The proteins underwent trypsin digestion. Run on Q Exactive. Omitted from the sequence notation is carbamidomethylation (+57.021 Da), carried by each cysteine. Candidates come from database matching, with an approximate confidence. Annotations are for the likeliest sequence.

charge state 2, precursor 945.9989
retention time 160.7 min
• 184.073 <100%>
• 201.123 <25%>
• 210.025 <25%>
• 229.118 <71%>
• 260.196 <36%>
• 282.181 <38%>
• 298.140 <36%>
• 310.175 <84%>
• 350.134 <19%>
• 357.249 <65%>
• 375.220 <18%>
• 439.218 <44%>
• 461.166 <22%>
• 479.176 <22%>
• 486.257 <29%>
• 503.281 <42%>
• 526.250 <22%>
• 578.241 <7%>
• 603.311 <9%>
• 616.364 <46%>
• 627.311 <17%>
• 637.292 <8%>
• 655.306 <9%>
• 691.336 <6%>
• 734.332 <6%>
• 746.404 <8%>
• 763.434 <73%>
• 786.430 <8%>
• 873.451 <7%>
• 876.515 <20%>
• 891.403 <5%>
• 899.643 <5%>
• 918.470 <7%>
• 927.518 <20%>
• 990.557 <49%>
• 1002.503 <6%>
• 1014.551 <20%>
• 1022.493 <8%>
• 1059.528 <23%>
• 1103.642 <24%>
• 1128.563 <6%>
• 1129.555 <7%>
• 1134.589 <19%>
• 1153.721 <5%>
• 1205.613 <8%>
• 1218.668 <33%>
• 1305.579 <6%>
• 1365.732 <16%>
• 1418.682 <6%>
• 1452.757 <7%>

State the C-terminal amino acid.
Lysine, K.

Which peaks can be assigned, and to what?
mz,ion
260.196,y2+
375.220,y3+
503.281,y4+
616.364,y5+
763.434,y6+
876.515,y7+
990.557,y8+
1103.642,y9+
1218.668,y10+
1365.732,y11+
1452.757,y12+
310.175,b3+
439.218,b4+
526.250,b5+
1128.563,b10+
486.257,y4-NH3+
746.404,y6-NH3+
655.306,b6-H2O+
282.181,a3+
201.123,VE-CO internal
229.118,VE internal
350.134,SFD internal
479.176,ESFD internal

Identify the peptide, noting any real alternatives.
[Gln->pyro-Glu]-QVVESFDINLFIQDLK (99%)

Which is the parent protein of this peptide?
Apolipoprotein B-100 (LOC106571178, A0A1S3M854), residues 2078 to 2093.

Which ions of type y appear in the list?
y2, y3, y4, y5, y6, y7, y8, y9, y10, y11 and y12.